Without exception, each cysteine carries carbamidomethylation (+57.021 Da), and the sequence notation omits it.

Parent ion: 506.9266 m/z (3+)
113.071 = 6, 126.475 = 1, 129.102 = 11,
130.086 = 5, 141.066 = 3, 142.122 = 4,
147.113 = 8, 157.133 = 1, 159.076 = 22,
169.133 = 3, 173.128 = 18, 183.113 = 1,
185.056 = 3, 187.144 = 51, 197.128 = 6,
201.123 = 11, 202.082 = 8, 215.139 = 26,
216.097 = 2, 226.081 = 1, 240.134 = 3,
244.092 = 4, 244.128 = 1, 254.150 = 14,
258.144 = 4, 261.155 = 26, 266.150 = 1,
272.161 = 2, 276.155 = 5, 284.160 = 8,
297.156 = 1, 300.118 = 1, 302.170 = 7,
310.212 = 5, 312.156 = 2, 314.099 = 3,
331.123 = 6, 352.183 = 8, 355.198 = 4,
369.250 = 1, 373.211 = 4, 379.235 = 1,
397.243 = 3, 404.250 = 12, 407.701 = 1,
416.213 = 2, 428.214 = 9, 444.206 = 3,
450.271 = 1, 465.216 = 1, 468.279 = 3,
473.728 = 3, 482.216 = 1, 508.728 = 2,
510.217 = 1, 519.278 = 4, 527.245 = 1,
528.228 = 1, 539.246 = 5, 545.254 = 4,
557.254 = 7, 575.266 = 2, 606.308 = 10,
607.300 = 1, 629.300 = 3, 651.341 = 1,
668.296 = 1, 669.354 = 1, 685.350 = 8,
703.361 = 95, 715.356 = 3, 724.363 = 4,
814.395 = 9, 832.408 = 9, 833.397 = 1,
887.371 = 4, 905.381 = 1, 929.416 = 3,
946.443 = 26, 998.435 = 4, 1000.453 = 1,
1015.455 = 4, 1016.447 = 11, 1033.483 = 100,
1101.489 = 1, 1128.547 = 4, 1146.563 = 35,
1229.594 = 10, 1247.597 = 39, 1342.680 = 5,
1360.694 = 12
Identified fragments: y9+ at 1033.483, y6+ at 703.361, internal-LT-CO at 187.144, y11+ at 1247.597, y10+ at 1146.563, y8+ at 946.443, internal-LT at 215.139, b2+ at 159.076, internal-SL-CO at 173.128, b3-H2O+ at 254.150, y12+ at 1360.694, y3+ at 404.250, y1-H2O+ at 129.102, internal-SL at 201.123, y9-NH3+ at 1016.447, y11-H2O+ at 1229.594, y5+ at 606.308, y7-H2O+ at 814.395, y7+ at 832.408, internal-PSDK at 428.214, internal-SN at 202.082, internal-SLT-H2O at 284.160, y6-H2O+ at 685.350, y6++ at 352.183, y1+ at 147.113, internal-PSDKE at 557.254, internal-SLT at 302.170, internal-SNE at 331.123, internal-LT-H2O at 197.128, y1-NH3+ at 130.086, y2+ at 276.155, y12-H2O+ at 1342.680, y2-H2O+ at 258.144, b4+ at 373.211, b4-H2O+ at 355.198, y9-H2O+ at 1015.455, y10-H2O+ at 1128.547, y4+ at 519.278, internal-NE at 244.092, y13++ at 724.363, y13-H2O++ at 715.356, b2-H2O+ at 141.066, internal-LSNE at 444.206, y8++ at 473.728, b5-H2O+ at 468.279, y8-NH3+ at 929.416, internal-TLSN at 416.213, internal-NE-CO at 216.097, b3+ at 272.161, y9-NH3++ at 508.728, internal-NE-H2O at 226.081, y7-H2O++ at 407.701, internal-DK at 244.128, internal-PSD at 300.118, b7-H2O+ at 669.354, y8-NH3++ at 465.216, internal-SL-H2O at 183.113
Best candidate: ASLTLSNEPSDKEK (almost certain, 99%)
PTMs: none | Monoisotopic mass: 1517.7573 Da | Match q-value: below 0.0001 | Observed mass: 1517.758 Da

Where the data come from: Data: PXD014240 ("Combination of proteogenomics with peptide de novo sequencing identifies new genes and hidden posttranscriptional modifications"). The biological material was derived from Sordaria macrospora. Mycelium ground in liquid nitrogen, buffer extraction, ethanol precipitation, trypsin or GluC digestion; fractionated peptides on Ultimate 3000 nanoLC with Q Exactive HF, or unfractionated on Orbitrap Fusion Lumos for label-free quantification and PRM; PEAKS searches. Sample conditions: strain: R19027 (wild type); genotype: wild type; genome: PRJNA391581; material: mycelium; time: 7 days; medium: BMM liquid medium; method: trypsin digestion, pH 8. The digest was prepared with trypsin.